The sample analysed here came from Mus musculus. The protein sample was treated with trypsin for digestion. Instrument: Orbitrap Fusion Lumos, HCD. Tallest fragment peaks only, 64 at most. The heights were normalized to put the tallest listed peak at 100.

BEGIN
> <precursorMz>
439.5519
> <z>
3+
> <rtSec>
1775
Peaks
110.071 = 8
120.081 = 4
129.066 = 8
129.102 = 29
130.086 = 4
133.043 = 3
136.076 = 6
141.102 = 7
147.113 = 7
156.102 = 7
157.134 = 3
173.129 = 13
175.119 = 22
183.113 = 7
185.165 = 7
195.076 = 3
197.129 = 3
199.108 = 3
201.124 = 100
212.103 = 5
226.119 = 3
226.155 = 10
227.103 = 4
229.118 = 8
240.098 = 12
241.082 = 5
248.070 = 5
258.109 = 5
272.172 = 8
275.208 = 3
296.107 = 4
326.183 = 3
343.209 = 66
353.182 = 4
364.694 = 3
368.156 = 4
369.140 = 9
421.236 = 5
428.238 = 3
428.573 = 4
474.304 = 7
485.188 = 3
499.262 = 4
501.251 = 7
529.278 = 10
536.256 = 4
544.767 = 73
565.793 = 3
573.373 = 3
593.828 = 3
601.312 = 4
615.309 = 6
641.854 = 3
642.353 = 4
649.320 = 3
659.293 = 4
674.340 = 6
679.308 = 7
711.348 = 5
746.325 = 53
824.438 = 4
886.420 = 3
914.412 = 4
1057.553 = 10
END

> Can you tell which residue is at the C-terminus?
Arginine, symbol R.

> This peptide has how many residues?
It has 11 residues.

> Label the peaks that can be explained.
175.119 (y1) | 343.209 (y3) | 364.694 (y6++) | 421.236 (y7++) | 501.251 (y8++) | 544.767 (y9++) | 601.312 (y10++) | 229.118 (b2) | 326.183 (y3-NH3) | 711.348 (y6-NH3) | 824.438 (y7-NH3) | 201.124 (a2) | 248.070 (int. SC[Carbamidomethyl]) | 499.262 (int. LNRD) | 133.043 (imm(C(cam)))

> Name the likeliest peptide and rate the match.
DISC[Carbamidomethyl]LNRDPAR
How sure: near certain, 99%
Alternative assignments: -